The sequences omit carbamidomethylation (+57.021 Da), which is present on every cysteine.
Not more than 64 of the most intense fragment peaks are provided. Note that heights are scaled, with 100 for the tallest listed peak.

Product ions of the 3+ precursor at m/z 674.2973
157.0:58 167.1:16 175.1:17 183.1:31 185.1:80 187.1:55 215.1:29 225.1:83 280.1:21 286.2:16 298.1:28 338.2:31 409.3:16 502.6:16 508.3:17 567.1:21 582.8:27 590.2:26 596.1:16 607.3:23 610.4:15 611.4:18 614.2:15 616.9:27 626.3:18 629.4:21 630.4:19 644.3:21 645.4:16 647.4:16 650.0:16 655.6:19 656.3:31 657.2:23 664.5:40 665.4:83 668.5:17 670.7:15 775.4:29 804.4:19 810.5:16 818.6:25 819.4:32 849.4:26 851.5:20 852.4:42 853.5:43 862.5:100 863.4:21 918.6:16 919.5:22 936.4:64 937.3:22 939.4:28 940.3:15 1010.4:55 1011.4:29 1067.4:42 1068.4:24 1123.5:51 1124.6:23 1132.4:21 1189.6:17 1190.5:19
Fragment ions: no assignments
Hits: unknown
Observed mass: 2019.870 Da

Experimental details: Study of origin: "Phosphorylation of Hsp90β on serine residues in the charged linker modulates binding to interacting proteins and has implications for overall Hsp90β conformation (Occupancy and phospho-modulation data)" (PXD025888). Taxon: Homo sapiens. Instrument: Orbitrap Fusion. Fragment tolerance: 0.5 m/z.